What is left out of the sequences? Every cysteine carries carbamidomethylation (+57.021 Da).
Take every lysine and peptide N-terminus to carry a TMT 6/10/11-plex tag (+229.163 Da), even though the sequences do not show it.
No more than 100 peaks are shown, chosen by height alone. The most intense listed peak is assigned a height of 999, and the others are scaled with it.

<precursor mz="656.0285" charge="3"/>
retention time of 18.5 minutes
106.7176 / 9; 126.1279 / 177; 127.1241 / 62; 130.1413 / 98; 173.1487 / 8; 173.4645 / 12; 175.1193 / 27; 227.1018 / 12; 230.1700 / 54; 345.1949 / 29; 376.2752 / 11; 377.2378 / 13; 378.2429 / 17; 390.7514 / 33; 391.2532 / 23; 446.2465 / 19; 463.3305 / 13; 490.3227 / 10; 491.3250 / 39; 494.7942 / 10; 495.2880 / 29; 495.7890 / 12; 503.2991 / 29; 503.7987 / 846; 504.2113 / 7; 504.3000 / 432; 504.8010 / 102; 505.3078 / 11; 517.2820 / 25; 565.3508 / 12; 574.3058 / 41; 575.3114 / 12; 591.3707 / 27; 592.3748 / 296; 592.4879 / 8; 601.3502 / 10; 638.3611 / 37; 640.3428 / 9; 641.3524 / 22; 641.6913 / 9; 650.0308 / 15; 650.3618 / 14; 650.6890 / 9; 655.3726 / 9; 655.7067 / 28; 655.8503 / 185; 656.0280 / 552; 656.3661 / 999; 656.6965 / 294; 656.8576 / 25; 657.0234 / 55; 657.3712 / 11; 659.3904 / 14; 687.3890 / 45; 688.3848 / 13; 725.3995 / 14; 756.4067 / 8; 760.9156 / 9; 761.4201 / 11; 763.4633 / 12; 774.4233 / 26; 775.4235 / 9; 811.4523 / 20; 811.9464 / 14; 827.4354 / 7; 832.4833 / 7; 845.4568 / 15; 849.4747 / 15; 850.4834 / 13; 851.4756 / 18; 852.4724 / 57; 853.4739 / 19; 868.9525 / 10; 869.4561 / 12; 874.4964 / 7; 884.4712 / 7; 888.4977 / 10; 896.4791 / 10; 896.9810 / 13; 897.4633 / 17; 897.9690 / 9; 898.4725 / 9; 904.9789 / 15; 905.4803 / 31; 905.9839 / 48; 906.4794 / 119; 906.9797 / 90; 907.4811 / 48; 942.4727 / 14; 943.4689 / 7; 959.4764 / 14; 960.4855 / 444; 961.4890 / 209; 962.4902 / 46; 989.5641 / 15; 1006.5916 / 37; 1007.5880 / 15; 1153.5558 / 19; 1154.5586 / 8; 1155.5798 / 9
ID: DTAGLSADPETFKR
Posterior probability: 99%
PTMs: only the fixed ones
Chemical formula: C80[13C]8H142N20[15N]2O28
Share of listed intensity explained: 76%
Bond coverage: 10 of 13
Precursor neutral mass: 1965.064 Da
Termini: one end was not made by the enzyme
Labelled peaks: 126.1279 = tag reporter | 127.1241 = tag reporter | 130.1413 = tag reporter | 175.1193 = y1 | 227.1018 = internal-PE | 230.1700 = intact tag | 345.1949 = b1 | 390.7514 = y4 2+ | 391.2532 = y4 2+ iso1 | 446.2465 = b2 | 494.7942 = y6-H2O 2+ | 495.2880 = y6-NH3 2+ | 495.7890 = y6-NH3 2+ iso1 | 503.7987 = y6 2+ | 504.3000 = y6 2+ iso1 | 504.8010 = y6 2+ iso2 | 517.2820 = b3 | 574.3058 = b4 | 575.3114 = b4 iso1 | 640.3428 = y9 2+ | 650.0308 = precursor-H2O 3+ | 650.3618 = precursor-H2O 3+ iso1 | 656.0280 = precursor 3+ | 656.3661 = precursor 3+ iso1 | 656.6965 = precursor 3+ iso2 | 659.3904 = a5 | 687.3890 = b5 | 725.3995 = y11 2+ | 756.4067 = b6-H2O | 760.9156 = y12 2+ | 761.4201 = y12 2+ iso1 | 763.4633 = y4-NH3 | 774.4233 = b6 | 775.4235 = b6 iso1 | 811.4523 = y13 2+ | 832.4833 = internal-PETFK | 845.4568 = b7 | 896.4791 = b13 2+ | 896.9810 = b13 2+ iso1 | 942.4727 = b8-H2O | 943.4689 = b8-H2O iso1 | 960.4855 = b8 | 961.4890 = b8 iso1 | 962.4902 = b8 iso2 | 989.5641 = y6-NH3 | 1006.5916 = y6 | 1007.5880 = y6 iso1

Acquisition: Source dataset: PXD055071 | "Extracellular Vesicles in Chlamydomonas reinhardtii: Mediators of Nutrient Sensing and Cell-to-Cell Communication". This one is from Chlamydomonas reinhardtii. Experimental condition: material: extracellular vesicles from culture medium. Digestion: trypsin. The measurements used Orbitrap Fusion as the mass spectrometer and HCD for fragmentation.